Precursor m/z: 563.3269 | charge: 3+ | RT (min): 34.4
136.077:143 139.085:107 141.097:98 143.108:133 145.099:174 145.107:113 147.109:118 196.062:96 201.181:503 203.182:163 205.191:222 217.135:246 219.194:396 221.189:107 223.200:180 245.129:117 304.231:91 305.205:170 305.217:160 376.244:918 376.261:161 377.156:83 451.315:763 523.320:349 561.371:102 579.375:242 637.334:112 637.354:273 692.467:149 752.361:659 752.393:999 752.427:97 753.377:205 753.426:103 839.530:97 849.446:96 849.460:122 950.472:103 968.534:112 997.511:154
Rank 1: [+304.2054]-AFNDPFIQK[+304.2054]
Match probability: 99%
Close rivals: nothing close
Formula: C65[13C]14H122N18[15N]2O20 | Calculated monoisotopic mass: 1686.9555 Da | Error: +2.0 ppm | Organism: Felis catus | Neutral mass: 1686.959 Da | Order taken from the database: none
Fragment ions: b4 (752.393), b1 (376.244), y1 (451.315), b2 (523.320), b3 (637.354), internal-PF-CO (217.135), y2 (579.375), y3 (692.467), internal-PF (245.129), y4 (839.530), b5 (849.446)

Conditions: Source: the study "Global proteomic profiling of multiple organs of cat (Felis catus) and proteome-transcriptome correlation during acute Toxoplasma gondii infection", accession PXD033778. The sample material stems from Felis catus. Experimental condition: time: 7 days post-infection. Proteins were subjected to digestion with trypsin. The experiment used TripleTOF 5600 as its mass spectrometer.